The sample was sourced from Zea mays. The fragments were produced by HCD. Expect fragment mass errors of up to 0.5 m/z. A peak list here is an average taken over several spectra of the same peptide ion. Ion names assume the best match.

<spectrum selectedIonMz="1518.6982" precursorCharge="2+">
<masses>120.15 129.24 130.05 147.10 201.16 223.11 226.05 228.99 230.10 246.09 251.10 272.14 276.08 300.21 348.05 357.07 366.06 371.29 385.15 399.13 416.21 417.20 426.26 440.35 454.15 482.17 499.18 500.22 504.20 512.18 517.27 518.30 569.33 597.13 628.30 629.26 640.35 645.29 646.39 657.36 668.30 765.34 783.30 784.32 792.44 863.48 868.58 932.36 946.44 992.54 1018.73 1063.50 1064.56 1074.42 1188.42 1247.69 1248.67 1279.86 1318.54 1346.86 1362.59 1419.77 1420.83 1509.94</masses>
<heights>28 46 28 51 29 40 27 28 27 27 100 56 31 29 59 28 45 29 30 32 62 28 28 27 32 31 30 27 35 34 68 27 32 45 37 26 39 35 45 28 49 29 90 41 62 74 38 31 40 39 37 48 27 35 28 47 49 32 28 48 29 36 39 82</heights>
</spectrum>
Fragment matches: 120.15 is imm. F, 147.10 is y1, 223.11 is a2, 246.09 is y2, 251.10 is b2, 348.05 is b3-H2O, 366.06 is b3, 416.21 is y4, 517.27 is y5, 518.30 is y5 M+1, 597.13 is b5, 645.29 is y6, 668.30 is b6, 765.34 is b7-H2O, 783.30 is b7, 784.32 is b7 M+1, 792.44 is y7, 863.48 is y8, 946.44 is b8, 992.54 is y9, 1063.50 is y10, 1064.56 is y10 M+1, 1074.42 is b9, 1247.69 is y12, 1318.54 is b11, 1362.59 is y13, 1419.77 is y14, 1420.83 is y14 M+1, 1509.94 is parent-H2O 2+
Best match: HLDC(+57.02)AADYQN(+0.98)EAEVGDALAEAFQTGLVK
Reliability: 95%
Chemical formula: C130H198N34O48S | Share of listed intensity explained: 54% | Stretches of unproven order: H1-L2, C4-A5, N10-E11, A12-V14, A17-L18, G25-L26